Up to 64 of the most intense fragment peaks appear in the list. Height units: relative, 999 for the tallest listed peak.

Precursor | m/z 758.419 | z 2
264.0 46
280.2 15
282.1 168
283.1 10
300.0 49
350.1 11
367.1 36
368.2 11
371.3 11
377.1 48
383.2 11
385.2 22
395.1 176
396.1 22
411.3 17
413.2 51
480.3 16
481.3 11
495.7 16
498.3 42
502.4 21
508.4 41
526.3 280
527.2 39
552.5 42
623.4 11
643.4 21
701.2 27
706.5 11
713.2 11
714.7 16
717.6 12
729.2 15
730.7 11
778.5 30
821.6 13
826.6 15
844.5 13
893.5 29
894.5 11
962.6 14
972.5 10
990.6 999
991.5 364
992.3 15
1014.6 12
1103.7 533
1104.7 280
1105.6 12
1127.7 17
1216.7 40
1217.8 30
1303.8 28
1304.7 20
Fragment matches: y8 = 990.6; y9 = 1103.7; y8 isotope = 991.5; y9 isotope = 1104.7; b5 = 526.3; b4-H2O = 395.1; b3-H2O = 282.1; b4 = 413.2; b3 = 300.0; y9^2 = 552.5; a5 = 498.3; b5-H2O = 508.4; y10 = 1216.7; b5 isotope = 527.2; y6 = 778.5; y10 isotope = 1217.8; y7 = 893.5; y11 = 1303.8; y12^2 = 701.2; a4 = 385.2; y11-H2O^2 = 643.4; y4 = 502.4; y11 isotope = 1304.7; y7 isotope = 894.5
Top hit: DPSILPDYIIELK, probability 0.99
Mods: none; Formula: C71H114N14O22; Calculated monoisotopic mass: 1514.8232 Da; Share of listed intensity explained: 87%; Bond coverage: 8 of 12; Observed mass: 1514.823 Da; Peptide ends: one end was not made by the enzyme

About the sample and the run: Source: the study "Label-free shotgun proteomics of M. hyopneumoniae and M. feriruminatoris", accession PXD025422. Organisms in this study: Mesomycoplasma hyopneumoniae 232 and Mycoplasma feriruminatoris. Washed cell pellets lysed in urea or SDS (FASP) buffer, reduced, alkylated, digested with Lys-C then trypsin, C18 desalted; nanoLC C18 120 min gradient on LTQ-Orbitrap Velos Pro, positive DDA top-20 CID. Conditions of this sample: strain: 232; material: cells; medium: Hayflick medium without glucose with 0.5% sodium pyruvate; time: 48 h growth. Cleavage enzyme: trypsin. These are CID spectra acquired on LTQ Orbitrap Velos. Fragments were measured at unit resolution, so match them within 0.5 m/z.